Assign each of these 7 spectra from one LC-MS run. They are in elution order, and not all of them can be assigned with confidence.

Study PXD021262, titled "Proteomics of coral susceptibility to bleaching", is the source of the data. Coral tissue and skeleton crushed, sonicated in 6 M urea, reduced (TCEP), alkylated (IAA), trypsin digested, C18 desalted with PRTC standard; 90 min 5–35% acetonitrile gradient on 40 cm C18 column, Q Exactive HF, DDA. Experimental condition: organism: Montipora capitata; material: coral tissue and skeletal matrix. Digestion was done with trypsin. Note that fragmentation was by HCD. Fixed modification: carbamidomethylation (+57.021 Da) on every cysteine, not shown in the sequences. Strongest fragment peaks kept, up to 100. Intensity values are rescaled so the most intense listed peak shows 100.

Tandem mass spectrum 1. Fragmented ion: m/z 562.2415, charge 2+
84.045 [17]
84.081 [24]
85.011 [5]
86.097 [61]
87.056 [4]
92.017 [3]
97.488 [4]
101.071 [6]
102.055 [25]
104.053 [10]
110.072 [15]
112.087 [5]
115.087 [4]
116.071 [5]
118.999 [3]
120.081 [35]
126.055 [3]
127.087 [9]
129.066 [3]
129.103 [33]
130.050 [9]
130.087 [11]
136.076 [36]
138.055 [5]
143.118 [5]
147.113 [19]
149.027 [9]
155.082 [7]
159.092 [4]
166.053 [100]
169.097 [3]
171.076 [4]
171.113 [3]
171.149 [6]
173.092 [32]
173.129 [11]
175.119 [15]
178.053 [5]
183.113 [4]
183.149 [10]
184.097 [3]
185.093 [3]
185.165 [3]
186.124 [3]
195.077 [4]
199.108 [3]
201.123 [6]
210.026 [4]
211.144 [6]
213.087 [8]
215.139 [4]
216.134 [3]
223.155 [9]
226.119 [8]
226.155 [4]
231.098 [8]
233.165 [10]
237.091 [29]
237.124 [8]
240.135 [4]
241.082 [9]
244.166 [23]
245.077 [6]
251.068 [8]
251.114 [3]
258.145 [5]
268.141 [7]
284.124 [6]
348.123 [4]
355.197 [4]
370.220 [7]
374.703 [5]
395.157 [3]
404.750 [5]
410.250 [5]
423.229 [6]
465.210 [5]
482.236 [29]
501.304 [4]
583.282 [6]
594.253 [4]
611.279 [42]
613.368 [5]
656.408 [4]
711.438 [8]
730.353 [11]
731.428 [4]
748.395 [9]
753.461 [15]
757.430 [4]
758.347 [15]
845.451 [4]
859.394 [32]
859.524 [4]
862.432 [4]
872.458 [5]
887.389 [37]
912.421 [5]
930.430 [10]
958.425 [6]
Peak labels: y1 +M[Oxidation] 166.053; y2 +A 237.091; b2 +[Gln->pyro-Glu]-QR 268.141; b4 +VD 482.236; b5 +E 611.279; b6 +F 758.347; b7 +E 887.389; b8 +A 958.425; y2-CH4SO 173.092; y3-H2O 348.123; b2-NH3 251.114; b4-NH3 465.210; b5-NH3 594.253; a1 84.045; a5 583.282; a6 730.353; a7 859.394; a8 930.430; immonium Q 101.071; immonium E 102.055; immonium M 104.053; immonium R-NH3 112.087; immonium F 120.081
Sequences that fit:
- [Gln->pyro-Glu]-QRVDEFEAM[Oxidation], probability 0.99
Cleavages seen: 6 of 8

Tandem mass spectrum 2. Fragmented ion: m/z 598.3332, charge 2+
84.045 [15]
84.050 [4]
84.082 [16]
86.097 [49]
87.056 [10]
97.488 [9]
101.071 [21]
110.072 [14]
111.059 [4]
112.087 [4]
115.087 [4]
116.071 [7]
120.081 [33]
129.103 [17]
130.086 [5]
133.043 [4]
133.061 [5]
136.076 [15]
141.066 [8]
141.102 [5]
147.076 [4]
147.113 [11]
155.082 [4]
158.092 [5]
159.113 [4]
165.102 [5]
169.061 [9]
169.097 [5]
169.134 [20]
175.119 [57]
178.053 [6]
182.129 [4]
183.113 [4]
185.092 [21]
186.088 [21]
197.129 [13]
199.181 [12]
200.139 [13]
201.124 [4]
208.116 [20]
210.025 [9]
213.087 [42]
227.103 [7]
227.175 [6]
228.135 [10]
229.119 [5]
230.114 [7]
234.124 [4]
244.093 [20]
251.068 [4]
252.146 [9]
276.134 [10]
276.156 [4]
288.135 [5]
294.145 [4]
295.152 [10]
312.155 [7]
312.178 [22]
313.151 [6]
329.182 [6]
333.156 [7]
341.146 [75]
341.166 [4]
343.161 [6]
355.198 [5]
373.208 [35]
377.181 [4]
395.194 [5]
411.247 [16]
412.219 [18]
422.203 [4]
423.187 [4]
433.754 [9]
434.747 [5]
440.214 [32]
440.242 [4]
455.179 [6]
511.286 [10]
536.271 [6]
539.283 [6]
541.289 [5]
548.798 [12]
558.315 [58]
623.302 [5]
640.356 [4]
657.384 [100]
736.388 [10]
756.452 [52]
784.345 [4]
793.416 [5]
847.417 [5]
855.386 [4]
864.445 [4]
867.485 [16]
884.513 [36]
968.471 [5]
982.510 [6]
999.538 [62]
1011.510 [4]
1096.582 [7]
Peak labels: y1 +R 175.119; y2 +H 312.178; y3 +V 411.247; y4 +F 558.315; y5 +V 657.384; y6 +V 756.452; y7 +Q 884.513; y8 +D 999.538; y9 +P 1096.582; y9(2+) 548.798; b2 +VP 197.129; b3 +D 312.155; b4 +Q 440.214; b5 +V 539.283; y1-NH3 158.092; y2-NH3 295.152; y4-NH3 541.289; y5-NH3 640.356; y7-NH3 867.485; y8-NH3 982.510; b3-H2O 294.145; b4-H2O 422.203; b4-NH3 423.187; a2 169.134; a4 412.219; a5 511.286; int PD-CO 185.092; int QV-CO 200.139; int PD 213.087; int QV 228.135; int DQ 244.093; int PDQ 341.146; int DQV 343.161; immonium Q-NH3 84.045; immonium Q 101.071; immonium H 110.072; immonium R-NH3 112.087; immonium F 120.081
Sequences that fit:
- VPDQVVFVHR, probability 0.99
Cleavages seen: 9 of 9

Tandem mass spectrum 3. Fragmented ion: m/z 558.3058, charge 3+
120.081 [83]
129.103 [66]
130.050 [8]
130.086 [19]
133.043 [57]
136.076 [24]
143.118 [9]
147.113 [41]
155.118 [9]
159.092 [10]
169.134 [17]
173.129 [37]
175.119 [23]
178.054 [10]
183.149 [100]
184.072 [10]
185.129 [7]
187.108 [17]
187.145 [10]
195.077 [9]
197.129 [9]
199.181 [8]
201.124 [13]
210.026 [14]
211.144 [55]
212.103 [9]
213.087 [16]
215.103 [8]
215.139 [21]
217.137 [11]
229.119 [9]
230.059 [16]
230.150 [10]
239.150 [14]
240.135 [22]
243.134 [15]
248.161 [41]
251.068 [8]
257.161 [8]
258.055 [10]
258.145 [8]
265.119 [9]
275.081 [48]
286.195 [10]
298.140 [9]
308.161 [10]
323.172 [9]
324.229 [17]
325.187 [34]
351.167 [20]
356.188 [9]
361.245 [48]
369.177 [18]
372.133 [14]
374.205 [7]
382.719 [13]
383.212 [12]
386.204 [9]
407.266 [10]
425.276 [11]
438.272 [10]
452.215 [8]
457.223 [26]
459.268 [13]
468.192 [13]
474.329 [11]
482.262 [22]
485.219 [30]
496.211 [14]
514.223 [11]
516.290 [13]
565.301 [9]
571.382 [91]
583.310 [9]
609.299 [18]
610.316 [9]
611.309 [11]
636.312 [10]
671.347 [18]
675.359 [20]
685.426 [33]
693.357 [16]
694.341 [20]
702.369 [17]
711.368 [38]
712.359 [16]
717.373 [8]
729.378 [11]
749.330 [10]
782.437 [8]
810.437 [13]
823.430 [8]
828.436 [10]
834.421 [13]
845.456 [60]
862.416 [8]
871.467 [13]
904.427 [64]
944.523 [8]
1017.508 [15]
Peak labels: y1 +K 147.113; y2 +T 248.161; y3 +I 361.245; y4 +I 474.329; y5 +P 571.382; y5(2+) 286.195; y6 +N 685.426; y7 +C 845.456; b2 +QK 257.161; b3 +E 386.204; y1-H2O 129.103; y1-NH3 130.086; y2-H2O 230.150; b2-H2O 239.150; b2-NH3 240.135; b3-NH3 369.177; b4-NH3 482.262; b5-H2O 610.316; b5-NH3 611.309; b7-H2O 810.437; int PII 324.229; int NPI 325.187; int CNP 372.133; int PIIT 425.276; int NPII 438.272; int ICNP 485.219; immonium C(cam) 133.043
Sequences that fit:
- QKELESICNPIITK, probability 0.99
Cleavages seen: 9 of 13

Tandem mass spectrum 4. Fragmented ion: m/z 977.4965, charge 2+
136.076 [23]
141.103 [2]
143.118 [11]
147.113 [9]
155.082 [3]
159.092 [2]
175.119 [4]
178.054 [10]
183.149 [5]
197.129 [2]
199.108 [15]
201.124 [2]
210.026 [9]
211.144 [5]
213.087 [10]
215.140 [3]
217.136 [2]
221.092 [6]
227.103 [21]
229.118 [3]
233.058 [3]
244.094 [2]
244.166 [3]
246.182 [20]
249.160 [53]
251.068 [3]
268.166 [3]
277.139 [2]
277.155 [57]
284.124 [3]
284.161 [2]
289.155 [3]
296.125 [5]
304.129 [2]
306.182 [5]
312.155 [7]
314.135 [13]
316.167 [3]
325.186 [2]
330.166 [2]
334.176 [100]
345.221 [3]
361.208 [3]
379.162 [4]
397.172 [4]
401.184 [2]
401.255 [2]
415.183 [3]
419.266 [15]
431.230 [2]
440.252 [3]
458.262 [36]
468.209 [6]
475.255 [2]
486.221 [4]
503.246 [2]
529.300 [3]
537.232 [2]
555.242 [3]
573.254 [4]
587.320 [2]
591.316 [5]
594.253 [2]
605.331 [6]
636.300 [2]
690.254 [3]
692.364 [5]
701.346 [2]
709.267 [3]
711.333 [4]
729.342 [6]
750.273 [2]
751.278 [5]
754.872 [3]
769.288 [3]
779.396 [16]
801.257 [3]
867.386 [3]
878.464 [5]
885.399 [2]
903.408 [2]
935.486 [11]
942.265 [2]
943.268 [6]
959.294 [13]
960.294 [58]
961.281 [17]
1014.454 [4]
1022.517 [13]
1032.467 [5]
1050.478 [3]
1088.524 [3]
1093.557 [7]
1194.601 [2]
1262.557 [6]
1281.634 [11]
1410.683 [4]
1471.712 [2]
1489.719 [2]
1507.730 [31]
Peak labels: y1 +K 147.113; y2 +V 246.182; y3 +D 361.208; y4 +P 458.262; y5 +F 605.331; y6 +S 692.364; y7 +S 779.396; y8 +V 878.464; y9 +G 935.486; y10 +S 1022.517; y11 +A 1093.557; y12 +T 1194.601; y13 +S 1281.634; y14 +E 1410.683; y15 +P 1507.730; b2 +LY 277.155; b3 +G 334.176; y4-H2O 440.252; y5-H2O 587.320; y10-NH3(2+) 503.246; y15-H2O 1489.719; b3-H2O 316.167; a2 249.160; a3 306.182; int IP-CO 183.149; int PE-CO 199.108; int IP 211.144; int PD 213.087; int YG 221.092; int PE 227.103; int GIP 268.166; int PES-H2O 296.125; int PDV 312.155; int PES 314.135; int PEST 415.183; int YGIP 431.230; int PESTA 486.221; int PESTAS 573.254; immonium Y 136.076
Sequences that fit:
- LYGIPESTASGVSSFPDVK, probability 0.99
Cleavages seen: 17 of 18

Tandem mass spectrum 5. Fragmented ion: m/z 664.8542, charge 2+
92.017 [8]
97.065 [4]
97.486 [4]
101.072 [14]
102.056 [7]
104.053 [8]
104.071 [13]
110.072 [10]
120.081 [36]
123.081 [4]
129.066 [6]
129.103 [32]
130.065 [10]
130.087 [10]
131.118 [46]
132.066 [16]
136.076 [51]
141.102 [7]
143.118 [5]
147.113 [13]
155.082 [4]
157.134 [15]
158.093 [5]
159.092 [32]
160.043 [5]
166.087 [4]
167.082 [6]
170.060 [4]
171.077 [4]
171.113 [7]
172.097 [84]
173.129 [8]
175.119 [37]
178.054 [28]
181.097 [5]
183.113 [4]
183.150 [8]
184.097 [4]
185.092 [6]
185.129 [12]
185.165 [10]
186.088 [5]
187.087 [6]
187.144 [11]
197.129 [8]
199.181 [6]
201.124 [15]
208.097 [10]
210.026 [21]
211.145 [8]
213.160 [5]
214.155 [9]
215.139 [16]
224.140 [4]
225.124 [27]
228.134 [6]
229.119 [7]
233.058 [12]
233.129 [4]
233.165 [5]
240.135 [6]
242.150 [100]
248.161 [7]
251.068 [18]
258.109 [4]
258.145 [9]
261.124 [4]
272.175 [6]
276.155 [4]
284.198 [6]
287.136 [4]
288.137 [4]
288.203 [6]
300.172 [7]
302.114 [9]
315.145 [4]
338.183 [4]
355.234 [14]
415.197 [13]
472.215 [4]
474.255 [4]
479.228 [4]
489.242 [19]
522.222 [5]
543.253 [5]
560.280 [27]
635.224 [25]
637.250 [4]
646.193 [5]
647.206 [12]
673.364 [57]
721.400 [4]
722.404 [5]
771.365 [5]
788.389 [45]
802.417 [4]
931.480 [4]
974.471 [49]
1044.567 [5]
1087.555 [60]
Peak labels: y1 +R 175.119; y4 +GQE 489.242; y5 +A 560.280; y6 +I 673.364; y7 +D 788.389; y8 +W 974.471; y9 +I 1087.555; b2 +LQ 242.150; b3 +I 355.234; y1-NH3 158.093; y2-NH3 287.136; y3-NH3 415.197; y4-NH3 472.215; y5-NH3 543.253; y7-NH3 771.365; y8-NH3(2+) 479.228; b2-H2O 224.140; b2-NH3 225.124; a2 214.155; immonium Q 101.072; immonium E 102.056; immonium W 159.092
Sequences that fit:
- LQIWDIAGQER, probability 0.50
- LQLWDIAGQER, probability 0.50
These differ only by I and L, which have the same mass.

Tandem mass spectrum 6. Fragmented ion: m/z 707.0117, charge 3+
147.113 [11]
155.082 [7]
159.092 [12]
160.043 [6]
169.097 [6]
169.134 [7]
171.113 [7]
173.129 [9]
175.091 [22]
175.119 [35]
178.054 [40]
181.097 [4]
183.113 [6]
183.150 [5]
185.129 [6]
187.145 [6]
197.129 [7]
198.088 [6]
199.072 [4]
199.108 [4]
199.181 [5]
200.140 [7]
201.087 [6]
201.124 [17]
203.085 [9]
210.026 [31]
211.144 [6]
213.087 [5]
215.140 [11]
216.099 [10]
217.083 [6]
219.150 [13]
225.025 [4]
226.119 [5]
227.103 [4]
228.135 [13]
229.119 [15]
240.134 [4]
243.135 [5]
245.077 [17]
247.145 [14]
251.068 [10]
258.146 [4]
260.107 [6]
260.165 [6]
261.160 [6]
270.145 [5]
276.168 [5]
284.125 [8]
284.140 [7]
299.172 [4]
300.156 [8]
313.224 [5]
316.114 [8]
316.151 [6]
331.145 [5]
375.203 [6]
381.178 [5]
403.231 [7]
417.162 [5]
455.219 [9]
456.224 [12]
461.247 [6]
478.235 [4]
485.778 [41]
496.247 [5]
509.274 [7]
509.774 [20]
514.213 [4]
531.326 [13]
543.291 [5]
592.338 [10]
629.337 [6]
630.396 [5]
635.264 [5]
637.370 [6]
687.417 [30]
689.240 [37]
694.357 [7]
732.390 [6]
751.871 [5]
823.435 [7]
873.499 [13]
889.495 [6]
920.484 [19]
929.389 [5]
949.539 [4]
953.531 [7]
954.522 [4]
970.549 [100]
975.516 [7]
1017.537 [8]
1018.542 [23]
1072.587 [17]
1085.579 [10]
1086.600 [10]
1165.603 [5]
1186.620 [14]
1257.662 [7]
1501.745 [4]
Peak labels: y1 +R 175.119; y3 +VE 403.231; y4 +K 531.326; y5 +V 630.396; y6 +G 687.417; y7 +W 873.499; y8 +P 970.549; y8(2+) 485.778; y9 +D 1085.579; y9(2+) 543.291; y10 +T 1186.620; y11 +A 1257.662; y11(2+) 629.337; y13 +DE 1501.745; b2 +AM 203.085; b3 +Q 331.145; y8-NH3 953.531; a2 175.091; int DEA 316.114; int SLD 316.151; int DEAT 417.162; immonium W 159.092
Sequences that fit:
- AMQSSLDEATDPWGVKVER, probability 0.99
Cleavages seen: 13 of 18

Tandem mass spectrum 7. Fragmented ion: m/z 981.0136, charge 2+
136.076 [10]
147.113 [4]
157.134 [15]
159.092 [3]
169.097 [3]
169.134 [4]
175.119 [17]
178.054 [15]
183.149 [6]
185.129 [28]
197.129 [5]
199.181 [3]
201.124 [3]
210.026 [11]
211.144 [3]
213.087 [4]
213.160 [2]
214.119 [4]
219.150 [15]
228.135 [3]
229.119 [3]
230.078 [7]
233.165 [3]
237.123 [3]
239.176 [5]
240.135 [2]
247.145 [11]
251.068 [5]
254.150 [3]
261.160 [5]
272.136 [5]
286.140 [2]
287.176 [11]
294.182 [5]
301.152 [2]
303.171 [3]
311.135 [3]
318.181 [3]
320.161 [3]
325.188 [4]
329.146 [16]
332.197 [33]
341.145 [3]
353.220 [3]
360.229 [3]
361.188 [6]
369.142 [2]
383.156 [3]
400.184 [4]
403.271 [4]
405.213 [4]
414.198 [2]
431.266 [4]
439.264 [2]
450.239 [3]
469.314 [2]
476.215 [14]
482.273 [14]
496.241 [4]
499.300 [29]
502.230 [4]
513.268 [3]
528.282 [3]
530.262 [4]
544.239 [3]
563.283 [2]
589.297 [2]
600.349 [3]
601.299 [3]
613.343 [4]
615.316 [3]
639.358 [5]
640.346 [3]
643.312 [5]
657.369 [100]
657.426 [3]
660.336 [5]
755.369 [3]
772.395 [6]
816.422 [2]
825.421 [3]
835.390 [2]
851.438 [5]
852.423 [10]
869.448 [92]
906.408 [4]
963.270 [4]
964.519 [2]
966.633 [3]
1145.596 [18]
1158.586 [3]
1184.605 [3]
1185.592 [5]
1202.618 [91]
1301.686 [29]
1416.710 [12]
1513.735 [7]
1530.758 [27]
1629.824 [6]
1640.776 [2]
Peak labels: y1 +R 175.119; y4 +PLN 499.300; y5 +T 600.349; y6 +G 657.369; y7 +D 772.395; y8 +P 869.448; y10 +YL 1145.596; y11 +G 1202.618; y12 +V 1301.686; y13 +D 1416.710; y14 +N 1530.758; y15 +V 1629.824; b2 +AL 185.129; b3 +F 332.197; b4 +V 431.266; b6 +ND 660.336; b8 +VG 816.422; y2-NH3 272.136; y4-NH3 482.273; y6-H2O 639.358; y6-NH3 640.346; y7-NH3 755.369; y8-H2O 851.438; y8-NH3 852.423; y9-H2O 964.519; y11-H2O 1184.605; y11-NH3 1185.592; y14-NH3 1513.735; b5-NH3 528.282; b6-NH3 643.312; a2 157.134; a4 403.271; int LP-CO 183.149; int LP 211.144; int PD 213.087; int VN 214.119; int FV-CO 219.150; int LN 228.135; int ND 230.078; int LF-CO 233.165; int FV 247.145; int LF 261.160; int VGY 320.161; int PLN 325.188; int VND 329.146; int LFV 360.229; int FVN 361.188; int FVND 476.215; immonium Y 136.076
Sequences that fit:
- ALFVNDVGYLPDGTPLNR, probability 0.50
- AIFVNDVGYLPDGTPLNR, probability 0.50
These differ only by I and L, which have the same mass.